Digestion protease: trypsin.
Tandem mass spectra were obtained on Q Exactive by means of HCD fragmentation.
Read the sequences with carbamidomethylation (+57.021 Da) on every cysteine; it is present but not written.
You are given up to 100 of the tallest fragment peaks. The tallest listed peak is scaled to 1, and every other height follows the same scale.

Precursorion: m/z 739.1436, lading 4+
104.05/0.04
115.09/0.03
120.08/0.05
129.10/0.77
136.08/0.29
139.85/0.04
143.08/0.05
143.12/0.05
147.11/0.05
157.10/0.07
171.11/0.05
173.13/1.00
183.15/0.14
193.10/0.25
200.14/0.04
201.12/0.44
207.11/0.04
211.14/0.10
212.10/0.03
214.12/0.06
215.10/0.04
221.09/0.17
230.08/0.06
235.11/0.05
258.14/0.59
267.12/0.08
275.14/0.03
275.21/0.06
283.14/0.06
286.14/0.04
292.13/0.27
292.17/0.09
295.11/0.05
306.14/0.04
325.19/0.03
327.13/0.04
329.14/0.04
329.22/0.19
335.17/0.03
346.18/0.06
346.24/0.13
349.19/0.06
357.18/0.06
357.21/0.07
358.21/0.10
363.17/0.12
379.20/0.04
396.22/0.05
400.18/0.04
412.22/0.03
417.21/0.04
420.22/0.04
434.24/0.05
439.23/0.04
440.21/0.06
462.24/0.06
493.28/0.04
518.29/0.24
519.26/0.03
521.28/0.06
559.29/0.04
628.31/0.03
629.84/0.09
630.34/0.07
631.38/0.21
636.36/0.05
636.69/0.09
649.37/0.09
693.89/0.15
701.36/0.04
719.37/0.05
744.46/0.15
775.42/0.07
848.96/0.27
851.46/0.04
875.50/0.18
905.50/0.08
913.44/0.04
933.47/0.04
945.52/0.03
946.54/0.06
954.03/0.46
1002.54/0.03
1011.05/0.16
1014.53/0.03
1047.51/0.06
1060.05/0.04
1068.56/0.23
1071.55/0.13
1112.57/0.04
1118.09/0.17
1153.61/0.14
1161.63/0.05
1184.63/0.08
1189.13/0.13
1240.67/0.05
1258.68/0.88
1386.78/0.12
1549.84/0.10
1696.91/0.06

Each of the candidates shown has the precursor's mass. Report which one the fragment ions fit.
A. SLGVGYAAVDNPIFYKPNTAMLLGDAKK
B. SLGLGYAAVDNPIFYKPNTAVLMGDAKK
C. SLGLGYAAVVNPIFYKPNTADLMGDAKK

A; SLGVGYAAVDNPIFYKPNTAMLLGDAKK. The counts of b and y ions that match are 31 for A, 6 for B and 7 for C.

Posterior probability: 0.99
Peak identities: 104.05 (imm(M)), 115.09 (internal AA-CO), 120.08 (imm(F)), 129.10 (y1-H2O), 136.08 (imm(Y)), 143.08 (internal AA), 143.12 (internal LG-CO), 147.11 (y1), 157.10 (internal GV), 171.11 (internal LG), 173.13 (a2), 183.15 (internal PI-CO), 193.10 (internal GY-CO), 200.14 (internal AK), 201.12 (b2), 207.11 (internal YA-CO), 211.14 (internal PI), 212.10 (internal NP), 214.12 (internal GVG), 215.10 (internal VD), 221.09 (internal GY), 230.08 (internal DN), 235.11 (internal YA), 258.14 (b3), 275.21 (y2), 286.14 (internal AVD), 292.13 (internal GYA), 292.17 (internal YK), 306.14 (internal YAA), 325.19 (internal NPI), 327.13 (internal DNP), 329.14 (internal VDN), 329.22 (y3-NH3), 346.24 (y3), 357.18 (internal AAVD), 357.21 (b4), 358.21 (internal PIF), 363.17 (internal GYAA), 396.22 (b5-H2O), 400.18 (internal AVDN), 417.21 (internal TAML), 439.23 (internal FYK), 440.21 (internal DNPI), 518.29 (y5), 521.28 (internal PIFY), 559.29 (b6-H2O), 628.31 (internal PNTAML), 629.84 (y12++), 631.38 (y6), 636.36 (y17+++), 636.69 (y17+++ M+1), 649.37 (internal PIFYK), 693.89 (y13++), 701.36 (b8-H2O), 719.37 (b8), 744.46 (y7), 775.42 (y14++), 848.96 (y15++), 875.50 (y8), 905.50 (y16++), 933.47 (b10), 945.52 (y17-NH3++), 946.54 (y9), 954.03 (y17++), 1011.05 (y18++), 1047.51 (b11), 1060.05 (y19-NH3++), 1068.56 (y19++), 1118.09 (y20++), 1153.61 (y21++), 1161.63 (y11), 1189.13 (y22++), 1240.67 (y12-H2O), 1258.68 (y12), 1386.78 (y13), 1549.84 (y14), 1696.91 (y15)
Probably co-isolated: MYLGYEYVTAIR [z=2] - 295.11 (b2), 851.46 (y7), 1014.53 (y8), 1071.55 (y9), 1184.63 (y10)